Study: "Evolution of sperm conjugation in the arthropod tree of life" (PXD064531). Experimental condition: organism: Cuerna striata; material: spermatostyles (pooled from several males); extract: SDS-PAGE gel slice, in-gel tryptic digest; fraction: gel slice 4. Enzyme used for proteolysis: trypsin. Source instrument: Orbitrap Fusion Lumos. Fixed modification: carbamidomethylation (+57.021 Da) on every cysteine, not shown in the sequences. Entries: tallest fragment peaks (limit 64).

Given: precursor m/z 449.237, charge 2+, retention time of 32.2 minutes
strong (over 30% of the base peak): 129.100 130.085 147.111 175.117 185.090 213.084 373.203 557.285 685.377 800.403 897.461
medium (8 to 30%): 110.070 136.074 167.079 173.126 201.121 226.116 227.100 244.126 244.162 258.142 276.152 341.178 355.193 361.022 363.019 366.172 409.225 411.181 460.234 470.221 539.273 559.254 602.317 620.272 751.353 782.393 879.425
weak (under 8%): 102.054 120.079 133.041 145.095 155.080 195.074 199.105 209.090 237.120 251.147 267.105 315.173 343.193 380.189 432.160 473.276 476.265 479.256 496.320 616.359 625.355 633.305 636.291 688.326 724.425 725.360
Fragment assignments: y1 = 147.111 | y2 = 276.152 | y3 = 373.203 | y4 = 460.234 | y5 = 557.285 | y6 = 685.377 | y6++ = 343.193 | y7 = 800.403 | b2 = 213.084 | b3 = 341.178 | b7 = 751.353 | y1-H2O = 129.100 | y1-NH3 = 130.085 | y2-H2O = 258.142 | y3-H2O = 355.193 | y5-H2O = 539.273 | y7-H2O = 782.393 | b2-H2O = 195.074 | a2 = 185.090 | precursor = 897.461 | int(PE-CO) = 199.105 | int(PE-H2O) = 209.090 | int(PE) = 227.100 | int(DK) = 244.126 | int(PSPE) = 411.181 | imm(E) = 102.054
Top hit: PDKPSPEK
Probability correct: 0.99
PTMs: none
Calculated monoisotopic mass: 896.4603 Da
Explained intensity: 67%
Precursor neutral mass: 896.459 Da
Cleavage: one end was not made by the enzyme
Stretches of unproven order: none